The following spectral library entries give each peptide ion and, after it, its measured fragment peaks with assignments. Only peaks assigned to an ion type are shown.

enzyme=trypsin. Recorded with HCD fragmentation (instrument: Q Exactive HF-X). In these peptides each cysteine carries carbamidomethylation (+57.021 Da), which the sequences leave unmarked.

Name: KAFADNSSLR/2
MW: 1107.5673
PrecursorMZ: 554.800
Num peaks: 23
101.109 9 a1
120.083 14 imm. F
175.121 18 y1
182.131 10 b2-H2O
183.116 13 b2-NH3
191.121 6 internal-AF-CO
200.143 17 b2
219.117 6 internal-AF
319.220 3 a3
329.202 8 b3-H2O
347.213 6 b3
375.240 4 y3
418.251 4 b4
455.234 4 y8 2+
462.273 6 y4
533.277 6 b5
545.792 10 precursor-H2O 2+
546.286 23 precursor-NH3 2+
576.316 34 y5
691.346 28 y6
762.386 46 y7
909.455 100 y8
980.494 84 y9
Probability: 0.99